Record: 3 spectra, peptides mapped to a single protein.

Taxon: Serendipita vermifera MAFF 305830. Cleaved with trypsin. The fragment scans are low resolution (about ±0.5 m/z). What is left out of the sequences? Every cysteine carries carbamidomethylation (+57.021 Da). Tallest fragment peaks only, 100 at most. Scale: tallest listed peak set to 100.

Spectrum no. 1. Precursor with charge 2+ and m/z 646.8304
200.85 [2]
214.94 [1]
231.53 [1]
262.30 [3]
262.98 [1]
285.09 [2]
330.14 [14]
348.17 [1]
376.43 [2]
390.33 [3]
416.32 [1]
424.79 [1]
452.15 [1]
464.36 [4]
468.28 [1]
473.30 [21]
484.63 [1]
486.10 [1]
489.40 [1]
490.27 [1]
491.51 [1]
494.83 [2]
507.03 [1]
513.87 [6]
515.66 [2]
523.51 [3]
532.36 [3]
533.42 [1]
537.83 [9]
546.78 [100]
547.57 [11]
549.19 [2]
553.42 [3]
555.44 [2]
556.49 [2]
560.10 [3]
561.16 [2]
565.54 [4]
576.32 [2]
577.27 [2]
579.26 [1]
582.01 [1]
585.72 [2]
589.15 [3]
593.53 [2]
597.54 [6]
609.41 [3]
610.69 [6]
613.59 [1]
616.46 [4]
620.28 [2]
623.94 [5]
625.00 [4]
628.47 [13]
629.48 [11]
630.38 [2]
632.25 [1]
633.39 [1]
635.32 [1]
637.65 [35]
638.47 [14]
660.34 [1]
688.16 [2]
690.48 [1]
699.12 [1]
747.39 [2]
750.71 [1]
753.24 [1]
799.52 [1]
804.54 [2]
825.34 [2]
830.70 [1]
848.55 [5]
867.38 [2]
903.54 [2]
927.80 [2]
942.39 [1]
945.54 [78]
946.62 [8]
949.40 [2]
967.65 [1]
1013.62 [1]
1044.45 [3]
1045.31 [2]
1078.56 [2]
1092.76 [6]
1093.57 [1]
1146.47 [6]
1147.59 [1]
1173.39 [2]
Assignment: VTFPTGNSVQDK
Match confidence: 99%
Interpreted peaks: 546.78 (y10++), 945.54 (y9+), 637.65 (precursor-H2O++), 473.30 (y9++), 330.14 (b3-H2O+), 537.83 (y10-H2O++), 946.62 (y9+ iso1), 597.54 (y11++), 1092.76 (y10+), 848.55 (y8+), 262.30 (y2+), 390.33 (y3+), 804.54 (b8+), 1093.57 (y10+ iso1)

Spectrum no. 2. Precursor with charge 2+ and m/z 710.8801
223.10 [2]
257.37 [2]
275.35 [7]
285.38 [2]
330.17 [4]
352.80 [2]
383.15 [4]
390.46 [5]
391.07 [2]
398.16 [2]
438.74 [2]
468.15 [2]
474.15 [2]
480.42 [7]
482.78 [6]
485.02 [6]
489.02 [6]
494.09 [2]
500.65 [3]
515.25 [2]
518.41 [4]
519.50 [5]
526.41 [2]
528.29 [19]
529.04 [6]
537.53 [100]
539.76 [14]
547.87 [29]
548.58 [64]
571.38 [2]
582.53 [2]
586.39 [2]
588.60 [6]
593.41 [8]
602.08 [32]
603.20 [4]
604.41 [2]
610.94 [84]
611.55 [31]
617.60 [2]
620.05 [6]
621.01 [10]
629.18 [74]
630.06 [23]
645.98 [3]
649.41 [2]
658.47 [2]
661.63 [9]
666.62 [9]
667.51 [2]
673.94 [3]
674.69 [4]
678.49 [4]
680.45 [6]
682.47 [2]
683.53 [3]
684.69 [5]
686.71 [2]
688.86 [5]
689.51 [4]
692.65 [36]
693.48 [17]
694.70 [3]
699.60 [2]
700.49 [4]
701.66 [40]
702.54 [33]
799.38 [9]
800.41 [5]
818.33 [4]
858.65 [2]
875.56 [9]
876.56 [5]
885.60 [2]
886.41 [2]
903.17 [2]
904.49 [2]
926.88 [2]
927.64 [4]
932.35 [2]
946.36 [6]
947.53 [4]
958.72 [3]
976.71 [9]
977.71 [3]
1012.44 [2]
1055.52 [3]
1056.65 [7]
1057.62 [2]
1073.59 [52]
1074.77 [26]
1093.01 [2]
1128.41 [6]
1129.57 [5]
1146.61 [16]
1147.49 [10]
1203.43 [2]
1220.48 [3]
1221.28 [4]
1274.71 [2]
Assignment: VTFPTGNSVQDKK
Match confidence: 99%
Interpreted peaks: 537.53 (y10++), 610.94 (y11++), 1073.59 (y10+), 701.66 (precursor-H2O++), 602.08 (y11-H2O++), 1074.77 (y10+ iso1), 528.29 (b5-H2O+), 1146.61 (b11+), 1147.49 (b11+ iso1), 661.63 (y12++), 875.56 (y8+), 976.71 (y9+), 275.35 (y2+), 1056.65 (y10-NH3+), 390.46 (y3+), 876.56 (y8+ iso1), 330.17 (b3-H2O+), 700.49 (b7-NH3+), 977.71 (y9+ iso1), 1055.52 (y10-H2O+), 1274.71 (b12+), 886.41 (b9-NH3+), 1057.62 (y10-NH3+ iso1)

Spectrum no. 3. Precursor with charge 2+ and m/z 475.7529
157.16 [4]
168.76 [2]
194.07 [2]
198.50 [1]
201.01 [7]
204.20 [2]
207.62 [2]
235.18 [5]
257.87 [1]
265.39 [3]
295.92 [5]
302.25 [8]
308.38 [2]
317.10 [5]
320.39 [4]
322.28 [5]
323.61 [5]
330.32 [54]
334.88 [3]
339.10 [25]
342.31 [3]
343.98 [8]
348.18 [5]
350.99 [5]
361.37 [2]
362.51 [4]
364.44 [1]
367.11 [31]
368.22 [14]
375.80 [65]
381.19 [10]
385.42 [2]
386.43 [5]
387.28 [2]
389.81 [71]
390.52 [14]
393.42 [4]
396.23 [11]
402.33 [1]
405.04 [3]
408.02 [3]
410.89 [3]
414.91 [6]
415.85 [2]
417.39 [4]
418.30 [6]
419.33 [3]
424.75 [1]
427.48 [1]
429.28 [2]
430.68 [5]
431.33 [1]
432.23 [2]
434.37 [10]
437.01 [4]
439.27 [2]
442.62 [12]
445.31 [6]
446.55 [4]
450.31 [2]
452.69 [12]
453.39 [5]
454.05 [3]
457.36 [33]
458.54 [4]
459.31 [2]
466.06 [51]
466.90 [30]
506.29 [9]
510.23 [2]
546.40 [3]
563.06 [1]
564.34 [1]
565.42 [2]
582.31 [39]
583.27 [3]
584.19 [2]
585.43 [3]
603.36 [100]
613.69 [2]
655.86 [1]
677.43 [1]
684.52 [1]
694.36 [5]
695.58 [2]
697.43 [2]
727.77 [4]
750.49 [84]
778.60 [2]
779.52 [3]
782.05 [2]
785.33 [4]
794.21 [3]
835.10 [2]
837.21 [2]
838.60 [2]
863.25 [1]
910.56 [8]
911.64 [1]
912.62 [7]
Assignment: LSFPTGNSK
Match confidence: 95%
Interpreted peaks: 603.36 (y6+), 750.49 (y7+), 375.80 (y7++), 330.32 (b3-H2O+), 506.29 (y5+), 302.25 (y6++), 445.31 (b4+), 546.40 (b5+)

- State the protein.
  Uncharacterized protein (M408DRAFT_59130, A0A0C3BBU8).

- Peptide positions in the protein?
  VTFPTGNSVQDK (51-62), VTFPTGNSVQDKK (51-63), LSFPTGNSK (196-204).

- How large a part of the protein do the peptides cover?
  Sequence coverage is 10% (22 of 210 residues).